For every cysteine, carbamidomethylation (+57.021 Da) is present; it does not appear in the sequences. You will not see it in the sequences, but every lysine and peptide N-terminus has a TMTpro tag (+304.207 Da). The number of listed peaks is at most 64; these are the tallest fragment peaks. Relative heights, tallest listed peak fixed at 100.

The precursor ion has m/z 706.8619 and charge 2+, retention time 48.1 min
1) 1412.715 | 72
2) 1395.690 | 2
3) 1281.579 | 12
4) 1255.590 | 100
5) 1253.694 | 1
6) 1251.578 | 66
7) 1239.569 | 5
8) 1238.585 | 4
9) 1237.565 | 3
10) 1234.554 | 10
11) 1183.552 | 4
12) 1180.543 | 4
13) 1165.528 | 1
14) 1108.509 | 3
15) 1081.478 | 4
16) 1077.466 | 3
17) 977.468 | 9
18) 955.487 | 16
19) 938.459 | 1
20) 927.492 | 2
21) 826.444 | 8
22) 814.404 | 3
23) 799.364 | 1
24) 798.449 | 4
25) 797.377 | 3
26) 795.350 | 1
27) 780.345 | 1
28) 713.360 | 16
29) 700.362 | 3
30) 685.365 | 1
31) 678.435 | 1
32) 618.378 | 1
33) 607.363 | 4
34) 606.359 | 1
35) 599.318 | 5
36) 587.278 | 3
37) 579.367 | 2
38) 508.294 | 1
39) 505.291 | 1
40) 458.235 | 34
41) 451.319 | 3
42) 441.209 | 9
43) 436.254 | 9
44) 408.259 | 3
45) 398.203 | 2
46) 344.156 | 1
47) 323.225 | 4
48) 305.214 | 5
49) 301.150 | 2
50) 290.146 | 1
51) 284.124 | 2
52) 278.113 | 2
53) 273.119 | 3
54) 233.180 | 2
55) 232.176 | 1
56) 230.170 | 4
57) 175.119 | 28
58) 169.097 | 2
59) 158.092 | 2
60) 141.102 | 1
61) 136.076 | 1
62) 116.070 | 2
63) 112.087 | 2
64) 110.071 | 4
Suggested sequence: MYNIEPADR
Confidence: 0.99
PTMs: only the fixed ones
Chemical formula: C55[13C]7H98N14[15N]2O19S
Precursor mass error: +0.1 ppm
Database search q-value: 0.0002
Protein's organism: Rattus norvegicus
Neutral mass: 1411.709 Da
Order taken from the database: P6-A7
Peak labels: 112.087 is Imm-R-NH3; 136.076 is Imm-Y; 158.092 is y1-NH3; 175.119 is y1; 273.119 is y2-NH3; 284.124 is int PAD; 290.146 is y2; 305.214 is tag ion; 344.156 is y3-NH3; 408.259 is a1; 436.254 is b1; 441.209 is y4-NH3; 458.235 is y4; 587.278 is y5; 599.318 is b2; 685.365 is a3; 700.362 is y6; 713.360 is b3; 797.377 is y7-NH3; 798.449 is a4; 814.404 is y7; 826.444 is b4; 927.492 is a5; 938.459 is b5-NH3; 955.487 is b5; 977.468 is y8; 1412.715 is prec

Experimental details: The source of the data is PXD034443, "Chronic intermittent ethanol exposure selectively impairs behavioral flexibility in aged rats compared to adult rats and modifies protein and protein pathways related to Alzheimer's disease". The sample material stems from Rattus norvegicus. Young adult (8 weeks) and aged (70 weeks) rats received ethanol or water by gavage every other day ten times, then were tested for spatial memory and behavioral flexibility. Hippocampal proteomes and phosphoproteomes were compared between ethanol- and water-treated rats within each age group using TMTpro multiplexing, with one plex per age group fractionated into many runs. Conditions of this sample: material: hippocampus; time: aged (70 weeks old at start); tmt mix: ethanol gavage and water gavage rats; fraction: 21. Proteolytic enzyme: trypsin. Spectra were acquired on Q Exactive HF.